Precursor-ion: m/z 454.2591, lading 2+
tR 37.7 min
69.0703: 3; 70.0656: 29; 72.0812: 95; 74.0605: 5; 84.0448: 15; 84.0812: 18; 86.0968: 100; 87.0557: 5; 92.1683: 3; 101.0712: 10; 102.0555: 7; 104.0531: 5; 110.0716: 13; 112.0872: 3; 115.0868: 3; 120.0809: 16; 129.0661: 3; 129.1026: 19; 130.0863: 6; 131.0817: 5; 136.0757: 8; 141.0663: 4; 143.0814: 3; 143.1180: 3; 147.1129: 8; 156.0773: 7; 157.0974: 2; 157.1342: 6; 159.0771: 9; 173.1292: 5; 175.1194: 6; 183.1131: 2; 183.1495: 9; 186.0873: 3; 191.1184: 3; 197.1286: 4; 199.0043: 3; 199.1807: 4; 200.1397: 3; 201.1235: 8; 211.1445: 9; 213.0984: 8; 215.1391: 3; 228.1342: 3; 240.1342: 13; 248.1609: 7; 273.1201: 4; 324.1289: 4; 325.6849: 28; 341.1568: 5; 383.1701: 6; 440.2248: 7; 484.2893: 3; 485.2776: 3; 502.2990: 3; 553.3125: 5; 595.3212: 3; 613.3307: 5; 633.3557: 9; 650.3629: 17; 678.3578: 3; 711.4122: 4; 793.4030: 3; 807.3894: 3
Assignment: ASVPLVQGH (prob. 0.99)
Precursor mass error: +12.5 ppm; Cleavages seen: 7 of 8; Protein: Pyridoxal phosphate homeostasis protein (Plpbp, Q9Z2Y8); Taxon: Mus musculus
Ions assigned:
69.0703: 3 ?; 70.0656: 29 Imm-P; 72.0812: 95 Imm-V; 74.0605: 5 ?; 84.0448: 15 Imm-Q-NH3; 84.0812: 18 ?; 86.0968: 100 Imm-L/I; 87.0557: 5 ?; 92.1683: 3 ?; 101.0712: 10 Imm-Q; 102.0555: 7 ?; 104.0531: 5 ?; 110.0716: 13 Imm-H; 112.0872: 3 ?; 115.0868: 3 ?; 120.0809: 16 ?; 129.0661: 3 ?; 129.1026: 19 ?; 130.0863: 6 ?; 131.0817: 5 a(2); 136.0757: 8 ?; 141.0663: 4 b(2)-H2O; 143.0814: 3 ?; 143.1180: 3 ?; 147.1129: 8 ?; 156.0773: 7 y(1); 157.0974: 2 ?; 157.1342: 6 ?; 159.0771: 9 b(2); 173.1292: 5 ?; 175.1194: 6 ?; 183.1131: 2 ?; 183.1495: 9 int. PL-CO; 186.0873: 3 int. QG; 191.1184: 3 ?; 197.1286: 4 int. VP; 199.0043: 3 ?; 199.1807: 4 ?; 200.1397: 3 int. VQ-CO; 201.1235: 8 ?; 211.1445: 9 int. PL; 213.0984: 8 y(2); 215.1391: 3 ?; 228.1342: 3 int. VQ; 240.1342: 13 b(3)-H2O; 248.1609: 7 ?; 273.1201: 4 ?; 324.1289: 4 y(3)-NH3; 325.6849: 28 y(6)^2+; 341.1568: 5 y(3); 383.1701: 6 ?; 440.2248: 7 y(4); 484.2893: 3 ?; 485.2776: 3 ?; 502.2990: 3 ?; 553.3125: 5 y(5); 595.3212: 3 ?; 613.3307: 5 ?; 633.3557: 9 ?; 650.3629: 17 y(6); 678.3578: 3 ?; 711.4122: 4 ?; 793.4030: 3 ?; 807.3894: 3 ?

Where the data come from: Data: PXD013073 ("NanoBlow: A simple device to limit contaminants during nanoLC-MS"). The sample under study is from Mus musculus. The digest was prepared with trypsin. Instrument: Q Exactive; fragmentation: HCD.